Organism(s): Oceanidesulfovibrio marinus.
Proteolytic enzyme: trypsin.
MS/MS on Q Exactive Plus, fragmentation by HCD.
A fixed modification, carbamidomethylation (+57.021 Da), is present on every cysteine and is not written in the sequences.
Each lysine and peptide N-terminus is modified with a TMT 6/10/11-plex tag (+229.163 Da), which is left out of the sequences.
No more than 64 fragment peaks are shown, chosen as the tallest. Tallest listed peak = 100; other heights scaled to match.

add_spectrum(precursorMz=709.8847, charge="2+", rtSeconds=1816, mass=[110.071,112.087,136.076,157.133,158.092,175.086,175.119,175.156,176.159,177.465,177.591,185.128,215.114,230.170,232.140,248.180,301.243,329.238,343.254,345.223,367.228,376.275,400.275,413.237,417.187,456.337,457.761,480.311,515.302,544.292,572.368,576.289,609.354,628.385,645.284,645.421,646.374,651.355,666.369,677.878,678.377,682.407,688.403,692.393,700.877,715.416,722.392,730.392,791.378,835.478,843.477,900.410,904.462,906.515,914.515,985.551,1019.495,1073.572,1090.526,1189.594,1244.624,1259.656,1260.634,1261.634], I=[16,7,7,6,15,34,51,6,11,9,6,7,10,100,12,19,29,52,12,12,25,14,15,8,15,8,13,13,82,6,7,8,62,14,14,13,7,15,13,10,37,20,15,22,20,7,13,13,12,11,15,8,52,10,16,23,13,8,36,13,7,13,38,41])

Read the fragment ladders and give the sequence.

A precursor at m/z 709.8847 with charge 2+ means a neutral mass of 1417.755 Da.

Series: y; read from: C-terminus; start: water plus a proton (19.018):
y1 175.119: +156.101 = R
y2 232.140: +57.021 = G
y? 576.289: +344.149 = a stretch of undetermined residues
y? 791.378: +215.089 = maybe N + T, or Q + S; order not shown
y? 904.462: +113.084 = L/I
y? 1019.495: +115.033 = D
y? 1090.526: +71.031 = A
Spacing between the final y ion and MH+: 328.24 = V with the terminal +229.16

Reading from the N-terminal end, the b series starts at a proton (1.007):
b1 329.238: +328.231 = V with the terminal +229.16
b2 400.275: +71.037 = A
b3 515.302: +115.027 = D
b4 628.385: +113.083 = L/I
b5 715.416: +87.031 = S
b6 843.477: +128.061 = Q
b7 914.515: +71.038 = A
b8 985.551: +71.036 = A
Subtract the last b ion from the whole peptide (MH+, less water): 415.20 = a stretch of undetermined residues

From b 985.551, y 232.140 and the neutral mass: 202.08 = maybe A + M, or D + S, or T + T; order not shown

Sequence with mass gaps: VADLSQAA<gap 202.08>GR. L stands for leucine or isoleucine, which have the same mass.

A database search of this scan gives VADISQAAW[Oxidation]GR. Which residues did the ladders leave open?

202.08: W[Oxidation], 202.074 by calculation
Total: 1417.752 Da calculated, 1417.755 Da from the precursor.

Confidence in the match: 0.90
Peak assignments:
imm R-NH3: 112.087
y(1)-NH3: 158.092
y(1): 175.119
y(2)-NH3: 215.114
intact tag: 230.170
y(2): 232.140
a(1): 301.243
b(1): 329.238
b(2): 400.275
y(3)-NH3: 417.187
b(3): 515.302
y(5): 576.289
b(4): 628.385
precursor-H2O^2: 700.877
b(5): 715.416
y(7): 791.378
b(6): 843.477
y(8): 904.462
b(7): 914.515
b(8): 985.551
y(9): 1019.495
y(10): 1090.526